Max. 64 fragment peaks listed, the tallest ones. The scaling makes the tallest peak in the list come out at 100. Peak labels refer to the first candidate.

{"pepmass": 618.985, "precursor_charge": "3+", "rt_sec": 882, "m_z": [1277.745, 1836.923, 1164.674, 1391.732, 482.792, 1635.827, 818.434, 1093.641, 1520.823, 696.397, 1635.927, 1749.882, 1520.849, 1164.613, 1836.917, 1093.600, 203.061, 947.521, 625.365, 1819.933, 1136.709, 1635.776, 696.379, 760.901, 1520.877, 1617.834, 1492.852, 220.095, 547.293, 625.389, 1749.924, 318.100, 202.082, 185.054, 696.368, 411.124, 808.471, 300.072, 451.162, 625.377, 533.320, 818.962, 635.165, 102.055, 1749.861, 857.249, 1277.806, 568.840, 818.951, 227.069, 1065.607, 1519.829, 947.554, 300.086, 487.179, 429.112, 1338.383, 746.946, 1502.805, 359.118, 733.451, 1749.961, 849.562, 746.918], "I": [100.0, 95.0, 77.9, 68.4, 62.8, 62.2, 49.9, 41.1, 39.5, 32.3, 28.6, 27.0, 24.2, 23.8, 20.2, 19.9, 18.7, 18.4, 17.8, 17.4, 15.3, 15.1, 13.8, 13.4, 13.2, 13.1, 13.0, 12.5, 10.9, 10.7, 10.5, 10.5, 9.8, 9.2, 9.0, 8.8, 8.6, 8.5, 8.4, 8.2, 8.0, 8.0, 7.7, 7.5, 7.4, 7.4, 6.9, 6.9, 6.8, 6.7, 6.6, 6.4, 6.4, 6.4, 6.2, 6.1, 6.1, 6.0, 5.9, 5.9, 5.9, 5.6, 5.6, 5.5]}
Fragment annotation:
1277.745	b11
1164.674	b10
1391.732	b12
482.792	b8++
1635.827	b14
818.434	b14++
1520.823	b13
696.397	b12++
1749.882	b15
1093.600	b9
203.061	y2-NH3
760.901	b13++
1617.834	b14-H2O
220.095	y2
547.293	b9++
318.100	y3-NH3
202.082	y2-H2O
102.055	imm(E)
947.554	b8-NH3
1502.805	b13-H2O
359.118	int. NED
733.451	b6-NH3
849.562	b7
Proposed sequence: RPNRLIVDEAINEDNS, 99%
Calculated monoisotopic mass: 1853.9232 Da | Share of listed intensity explained: 54% | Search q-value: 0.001 | Neutral mass: 1853.933 Da | Order taken from the database: R1-V7

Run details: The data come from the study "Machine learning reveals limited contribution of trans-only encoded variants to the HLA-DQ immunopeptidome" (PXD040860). Species sampled: Homo sapiens. Sample conditions: run type: fraction series; strain: IHW09063; material: HLA-homozygous B lymphoblastoid cells; medium: RPMI with 15% fetal bovine serum and sodium pyruvate; extract: HLA-DQ-bound peptides (SPVL3 antibody affinity eluate); fraction: RP-HPLC fraction 19. The peptides were analyzed without enzymatic digestion. Spectra from TripleTOF 5600.